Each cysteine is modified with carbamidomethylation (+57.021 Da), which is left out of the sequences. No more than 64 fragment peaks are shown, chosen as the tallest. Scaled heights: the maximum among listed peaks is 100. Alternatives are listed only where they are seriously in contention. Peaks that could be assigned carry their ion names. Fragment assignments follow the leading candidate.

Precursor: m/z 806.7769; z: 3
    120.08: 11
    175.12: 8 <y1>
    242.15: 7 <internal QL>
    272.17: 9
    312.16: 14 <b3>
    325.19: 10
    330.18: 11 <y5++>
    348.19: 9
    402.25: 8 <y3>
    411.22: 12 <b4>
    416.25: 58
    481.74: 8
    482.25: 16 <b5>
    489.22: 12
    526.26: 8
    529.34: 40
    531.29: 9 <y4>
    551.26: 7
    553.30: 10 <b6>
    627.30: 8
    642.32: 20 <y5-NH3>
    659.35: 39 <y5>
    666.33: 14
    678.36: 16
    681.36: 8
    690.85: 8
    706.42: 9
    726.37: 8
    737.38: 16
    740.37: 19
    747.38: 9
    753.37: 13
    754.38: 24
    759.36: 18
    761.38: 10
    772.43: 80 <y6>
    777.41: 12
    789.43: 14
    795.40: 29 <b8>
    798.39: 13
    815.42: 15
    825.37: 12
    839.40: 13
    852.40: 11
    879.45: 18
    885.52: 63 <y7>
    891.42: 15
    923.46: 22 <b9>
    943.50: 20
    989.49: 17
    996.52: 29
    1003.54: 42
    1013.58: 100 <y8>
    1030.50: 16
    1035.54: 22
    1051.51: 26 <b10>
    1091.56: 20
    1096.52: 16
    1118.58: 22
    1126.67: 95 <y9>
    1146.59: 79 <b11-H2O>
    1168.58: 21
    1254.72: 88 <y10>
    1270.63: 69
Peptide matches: {"DPVVAANQQQLQLQLLQELNR": "99%"}
Modified residues: none | Formula: C104H176N32O34 | Calculated mass: 2417.3027 Da | Precursor mass error: +2.6 ppm | Intensity explained: 49% | Bond coverage: 16 of 20 | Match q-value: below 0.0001 | Source protein: AP2 domain transcription factor AP2X-7 (BN1205_031045, V4ZAZ4) | Position in protein: 1025-1045 | Organism: Toxoplasma gondii | Order taken from the database: D1-V3, N7-Q8, L19-N20

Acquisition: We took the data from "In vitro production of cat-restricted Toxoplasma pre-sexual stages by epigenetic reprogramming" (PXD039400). Organisms in this study: Homo sapiens and Toxoplasma gondii RH. Sample conditions: strain: RH AP2XII-1 mAID / AP2XI-2 mAID; material: infected human foreskin fibroblast cells; genotype: AP2XII-1 and AP2XI-2 conditional double knockdown (auxin-inducible degron); treatment: indole-3-acetic acid (AP2 depletion); time: 48 h; medium: DMEM with 10% fetal bovine serum. Protease: trypsin. The mass spectrometer used for acquisition was Q Exactive HF.